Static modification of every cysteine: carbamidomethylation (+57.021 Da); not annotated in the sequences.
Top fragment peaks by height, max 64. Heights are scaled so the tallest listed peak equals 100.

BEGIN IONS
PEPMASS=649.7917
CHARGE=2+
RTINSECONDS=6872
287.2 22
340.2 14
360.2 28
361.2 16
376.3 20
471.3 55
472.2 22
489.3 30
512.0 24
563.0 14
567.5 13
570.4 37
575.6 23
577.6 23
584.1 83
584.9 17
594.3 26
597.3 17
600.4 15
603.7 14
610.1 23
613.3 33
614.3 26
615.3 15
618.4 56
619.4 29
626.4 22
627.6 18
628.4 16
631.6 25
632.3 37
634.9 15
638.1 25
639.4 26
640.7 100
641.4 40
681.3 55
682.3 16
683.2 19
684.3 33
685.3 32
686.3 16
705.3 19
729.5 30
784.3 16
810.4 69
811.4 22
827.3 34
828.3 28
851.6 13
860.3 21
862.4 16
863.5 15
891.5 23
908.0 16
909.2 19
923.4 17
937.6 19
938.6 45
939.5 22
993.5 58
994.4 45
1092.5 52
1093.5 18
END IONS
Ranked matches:
1. DFLIESCQVGM 99%
Modifications: only the fixed ones | Molecular formula: C55H87N13O19S2 | Calculated monoisotopic mass: 1297.5683 Da | Precursor mass error: +0.5 ppm | Backbone bonds with an ion: 6 of 10 | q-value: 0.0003 | Species: Homo sapiens
Fragment annotation:
640.7 parent-18^2
810.4 y7
993.5 b8
618.4 b5
471.3 b4-18
681.3 y6
1092.5 b9
994.4 b8 isotope
489.3 b4
619.4 b5 isotope
594.3 y5
811.4 y7 isotope
472.2 b4-18 isotope
376.3 b3
705.3 b6
1093.5 b9 isotope
923.4 y8
682.3 y6 isotope
600.4 b5-18

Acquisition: Derived from Homo sapiens. Sample conditions: method: Orbitrap Fusion Lumos, chymotrypsin digest, CID. Proteolytic enzyme: chymotrypsin. Fragmentation type: CID. Low-resolution MS/MS; allow 0.5 m/z on fragment masses.